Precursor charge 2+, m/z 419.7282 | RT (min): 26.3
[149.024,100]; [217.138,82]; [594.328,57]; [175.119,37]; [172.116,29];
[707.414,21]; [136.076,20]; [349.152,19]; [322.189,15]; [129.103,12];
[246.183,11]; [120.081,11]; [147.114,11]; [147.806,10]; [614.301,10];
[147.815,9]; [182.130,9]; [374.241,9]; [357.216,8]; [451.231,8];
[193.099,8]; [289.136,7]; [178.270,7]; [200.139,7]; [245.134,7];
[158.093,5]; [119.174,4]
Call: MLGYQVK 0.98
Calculated monoisotopic mass: 837.4419 Da; Precursor error: -0.0 ppm; Share of listed intensity explained: 48%; Bond coverage: 5 of 6; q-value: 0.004; Species: Homo sapiens; Residues whose order the peaks leave open: G3-Y4
Assigned peaks: 129.103 y1-H2O | 136.076 imm(Y) | 147.114 y1 | 217.138 a2 | 245.134 b2 | 246.183 y2 | 349.152 int. GYQ | 357.216 y3-NH3 | 374.241 y3 | 594.328 y5 | 707.414 y6

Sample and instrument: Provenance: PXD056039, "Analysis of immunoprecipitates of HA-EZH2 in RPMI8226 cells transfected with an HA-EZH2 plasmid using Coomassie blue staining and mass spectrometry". Sample origin: Homo sapiens. Sample details: strain: RPMI8226; material: myeloma cell line immunoprecipitate; genotype: transfected with HA-EZH2 plasmid; treatment: anti-HA immunoprecipitation (bait HA-EZH2); extract: anti-HA immunoprecipitate, SDS-PAGE gel band, trypsin digest. The proteins were cleaved with trypsin. Fragmentation was carried out by HCD, with LTQ Orbitrap as the instrument.